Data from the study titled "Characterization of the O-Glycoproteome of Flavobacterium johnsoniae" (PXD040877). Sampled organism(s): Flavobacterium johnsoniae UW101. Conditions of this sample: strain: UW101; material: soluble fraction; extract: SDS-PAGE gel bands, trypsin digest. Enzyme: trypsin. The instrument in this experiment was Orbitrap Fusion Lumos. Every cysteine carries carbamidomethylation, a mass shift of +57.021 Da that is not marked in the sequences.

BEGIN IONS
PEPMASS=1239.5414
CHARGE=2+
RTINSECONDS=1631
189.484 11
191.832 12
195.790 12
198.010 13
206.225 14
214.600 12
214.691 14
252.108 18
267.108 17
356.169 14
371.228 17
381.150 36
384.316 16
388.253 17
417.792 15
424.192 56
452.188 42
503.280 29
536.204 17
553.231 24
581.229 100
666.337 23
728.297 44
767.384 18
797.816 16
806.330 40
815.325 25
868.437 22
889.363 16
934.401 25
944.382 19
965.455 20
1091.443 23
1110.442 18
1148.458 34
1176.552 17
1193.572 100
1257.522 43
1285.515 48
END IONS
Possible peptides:
#1 AENHEFSFEGHPNNTTYDQLK (99%)
Molecular formula: C108H152N30O38; Monoisotopic mass: 2477.0884 Da; Mass error: -8.1 ppm; Explained intensity: 75%; Backbone bonds with an ion: 12 of 20; Measured neutral mass: 2477.068 Da; Order taken from the database: A1-H4, F8-E9, P12-N14, Q19-K21
Peaks accounted for: 581.23 -> b5, 1193.57 -> y10, 424.19 -> a4, 1285.52 -> b11, 728.30 -> b6, 1257.52 -> a11, 452.19 -> b4, 381.15 -> int ENH, 1148.46 -> b10, 503.28 -> y4, 815.33 -> b7, 553.23 -> a5, 666.34 -> y5, 1091.44 -> b9, 868.44 -> y7, 965.46 -> y8-NH3, 944.38 -> b8-H2O, 252.11 -> int NH, 767.38 -> y6, 1176.55 -> y10-NH3, 371.23 -> y3-NH3, 267.11 -> int HE, 388.25 -> y3